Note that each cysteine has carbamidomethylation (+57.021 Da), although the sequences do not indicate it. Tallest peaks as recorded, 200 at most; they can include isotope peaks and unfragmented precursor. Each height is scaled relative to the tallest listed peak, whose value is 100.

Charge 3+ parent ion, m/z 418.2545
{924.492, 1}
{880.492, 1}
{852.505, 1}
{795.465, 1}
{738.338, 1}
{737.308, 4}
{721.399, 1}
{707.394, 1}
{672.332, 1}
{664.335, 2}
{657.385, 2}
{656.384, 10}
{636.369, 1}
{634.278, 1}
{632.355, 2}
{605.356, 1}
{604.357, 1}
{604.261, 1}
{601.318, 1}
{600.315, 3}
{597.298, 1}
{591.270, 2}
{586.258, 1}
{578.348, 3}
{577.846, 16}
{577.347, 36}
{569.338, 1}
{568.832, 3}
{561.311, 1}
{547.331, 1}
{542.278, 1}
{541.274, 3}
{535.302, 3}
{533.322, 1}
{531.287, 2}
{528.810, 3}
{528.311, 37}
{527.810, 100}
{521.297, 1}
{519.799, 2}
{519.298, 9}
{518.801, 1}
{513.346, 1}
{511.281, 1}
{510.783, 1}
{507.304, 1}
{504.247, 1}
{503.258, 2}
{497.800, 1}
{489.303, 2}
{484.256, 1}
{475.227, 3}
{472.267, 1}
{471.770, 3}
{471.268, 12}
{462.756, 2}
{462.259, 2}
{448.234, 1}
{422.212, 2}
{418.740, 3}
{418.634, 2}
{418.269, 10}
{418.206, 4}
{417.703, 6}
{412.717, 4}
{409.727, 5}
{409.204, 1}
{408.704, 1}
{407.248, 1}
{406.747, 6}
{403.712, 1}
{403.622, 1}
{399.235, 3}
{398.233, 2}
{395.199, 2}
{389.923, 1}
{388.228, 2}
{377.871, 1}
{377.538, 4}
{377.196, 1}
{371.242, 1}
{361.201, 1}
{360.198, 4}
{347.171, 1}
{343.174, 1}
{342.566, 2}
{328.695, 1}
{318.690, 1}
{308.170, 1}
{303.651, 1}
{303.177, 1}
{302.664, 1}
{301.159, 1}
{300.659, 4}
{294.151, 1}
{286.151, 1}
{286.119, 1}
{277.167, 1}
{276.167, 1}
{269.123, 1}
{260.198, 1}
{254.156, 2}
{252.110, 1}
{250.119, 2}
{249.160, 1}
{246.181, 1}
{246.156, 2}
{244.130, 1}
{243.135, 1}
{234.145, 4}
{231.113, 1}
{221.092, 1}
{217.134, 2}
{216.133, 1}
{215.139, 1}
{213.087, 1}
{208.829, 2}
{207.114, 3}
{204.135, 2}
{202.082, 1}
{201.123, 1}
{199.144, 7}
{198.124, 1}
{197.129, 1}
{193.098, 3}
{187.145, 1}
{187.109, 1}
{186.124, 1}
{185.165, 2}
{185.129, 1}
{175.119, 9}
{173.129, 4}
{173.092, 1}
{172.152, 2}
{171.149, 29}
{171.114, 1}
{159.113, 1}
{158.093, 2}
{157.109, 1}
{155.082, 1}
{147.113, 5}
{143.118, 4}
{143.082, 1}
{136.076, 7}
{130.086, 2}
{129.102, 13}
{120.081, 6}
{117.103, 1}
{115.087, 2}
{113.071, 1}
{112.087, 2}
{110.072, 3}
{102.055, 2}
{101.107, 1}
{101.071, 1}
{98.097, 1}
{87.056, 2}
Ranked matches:
- VVIERPAKNAR, 0.99
Molecular formula: C54H97N19O15
Share of listed intensity explained: 62%
Bond coverage: 8 of 10
Order taken from the database: P6-K8
Interpreted peaks:
y1 175.119
y2 246.156
y3 360.198
y6 656.384
y6^2+ 328.695
y7^2+ 406.747
y8^2+ 471.268
y9^2+ 527.810
y10^2+ 577.347
b2 199.144
y1-H2O 157.109
y1-NH3 158.093
y3-NH3 343.174
y7-NH3 795.465
y7-NH3^2+ 398.233
y8-H2O^2+ 462.259
y9-H2O^2+ 518.801
y9-NH3^2+ 519.298
y10-NH3^2+ 568.832
a2 171.149
IE-CO internal 215.139
IE internal 243.135
ER internal 286.151
IER internal 399.235
N immonium 87.056
K immonium 101.107
E immonium 102.055
R-NH3 immonium 112.087
a2 isotope 172.152
y3 isotope 361.201
y7^2+ isotope 407.248
y8^2+ isotope 471.770
y8^2+ 2nd isotope 472.267
y9-NH3^2+ isotope 519.799
y9^2+ isotope 528.311
y9^2+ 2nd isotope 528.810
y10-NH3^2+ isotope 569.338
y10^2+ isotope 577.846
y10^2+ 2nd isotope 578.348
y6 isotope 657.385

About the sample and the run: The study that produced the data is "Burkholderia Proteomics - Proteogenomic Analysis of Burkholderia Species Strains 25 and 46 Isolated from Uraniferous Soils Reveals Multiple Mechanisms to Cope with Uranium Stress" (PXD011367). The sample material stems from Burkholderia sp. H5.7(2011). Recorded for this sample: strain: SRS-46; genome: SAMN08567954; material: cells; treatment: uranyl nitrate; dose: 1000 µM uranium; time: 1 day; medium: 4 M medium with 0.04% yeast extract. The peptides come from proteins digested with trypsin. What were the spectra measured on? Q Exactive.